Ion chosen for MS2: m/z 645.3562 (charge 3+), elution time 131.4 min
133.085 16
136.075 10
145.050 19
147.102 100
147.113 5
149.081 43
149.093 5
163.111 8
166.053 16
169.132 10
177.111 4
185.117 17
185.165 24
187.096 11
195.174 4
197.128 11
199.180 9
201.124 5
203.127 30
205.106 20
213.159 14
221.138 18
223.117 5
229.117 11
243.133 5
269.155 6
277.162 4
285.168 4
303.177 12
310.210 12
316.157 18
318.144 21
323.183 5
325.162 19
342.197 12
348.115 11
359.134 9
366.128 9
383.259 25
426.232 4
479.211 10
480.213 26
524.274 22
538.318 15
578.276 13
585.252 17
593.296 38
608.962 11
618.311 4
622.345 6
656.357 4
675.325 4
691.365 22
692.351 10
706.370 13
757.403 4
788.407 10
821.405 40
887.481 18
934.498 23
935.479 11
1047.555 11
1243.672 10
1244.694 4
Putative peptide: IVDSYLPVILDIIKGEM[Oxidation] (0.99)
Mods: oxidation on M17 | Monoisotopic mass: 1933.0482 Da | Precursor error: -0.7 ppm | Intensity explained: 38% | Backbone bonds with an ion: 11 of 16 | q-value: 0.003 | Taxon: Homo sapiens | Residues the ladder does not order: I1-V2, D3-Y5, K14-E16
Interpreted peaks: imm Y = 136.075, y1 = 166.053, a2 = 185.165, b2 = 213.159, internal-LPV = 310.210, internal-DSY-H2O = 348.115, internal-DSY = 366.128, internal-DSYL = 479.211, y4 = 480.213, internal-PVILD = 538.318, b5 = 578.276, y5 = 593.296, y11 2+ = 622.345, b6 = 691.365, y6 = 706.370, y7-CH4SO = 757.403, b7 = 788.407, y7 = 821.405, b8 = 887.481, y8 = 934.498, y9 = 1047.555, y11 = 1243.672

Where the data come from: Biological source: Homo sapiens. Experimental condition: strain: HMy2.C1R transfected with HLA-B*40:02; material: B lymphoblastoid cells; extract: HLA class I-bound peptides (W6/32 immunoaffinity, acid elution). Keep in mind that nobody digested this sample with a protease before measuring it. Spectra were recorded on Q Exactive using HCD fragmentation.